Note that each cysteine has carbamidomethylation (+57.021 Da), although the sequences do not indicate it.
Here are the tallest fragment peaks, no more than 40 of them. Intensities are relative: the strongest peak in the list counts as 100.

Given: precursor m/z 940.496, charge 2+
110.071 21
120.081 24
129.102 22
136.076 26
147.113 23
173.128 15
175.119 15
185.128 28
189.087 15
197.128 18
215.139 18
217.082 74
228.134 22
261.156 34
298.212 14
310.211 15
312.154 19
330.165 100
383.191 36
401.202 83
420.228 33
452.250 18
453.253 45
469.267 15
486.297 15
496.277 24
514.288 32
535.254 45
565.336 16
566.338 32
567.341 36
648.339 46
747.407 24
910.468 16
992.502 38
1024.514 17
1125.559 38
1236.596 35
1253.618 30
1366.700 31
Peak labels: y1-H2O = 129.102 | imm Y = 136.076 | y1 = 147.113 | int(LA) = 185.128 | a2 = 189.087 | b2 = 217.082 | int(LAL) = 298.212 | b3-H2O = 312.154 | b3 = 330.165 | b4-H2O = 383.191 | b4 = 401.202 | y3 = 420.228 | b5-H2O = 496.277 | b5 = 514.288 | y4 = 535.254 | y5 = 648.339 | y6 = 747.407 | y7 = 910.468 | y8 = 1024.514 | y9 = 1125.559 | y10-NH3 = 1236.596 | y10 = 1253.618 | y11 = 1366.700
Proposed sequence: SELALIQTNYVIDCLK
Certainty: secure, 99%
Modified residues: only the fixed ones
Matched intensity: 67%
Bond coverage: 13 of 15
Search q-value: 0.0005
Residues the ladder does not order: S1-E2, C14-L15

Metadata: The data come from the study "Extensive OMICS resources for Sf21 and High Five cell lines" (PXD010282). The study's record names Spodoptera frugiperda and Trichoplusia ni. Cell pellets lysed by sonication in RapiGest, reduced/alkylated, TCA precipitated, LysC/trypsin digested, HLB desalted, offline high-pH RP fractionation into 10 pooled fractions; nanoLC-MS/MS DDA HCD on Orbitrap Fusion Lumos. Sample conditions: strain: Sf21; material: cells; extract: tryptic peptides, high pH reversed-phase prefractionated; method: MaxQuant Andromeda peak list, HCD FTMS. Protease: trypsin. Processing: isotope clusters collapsed and converted to charge 1; other peaks left as measured.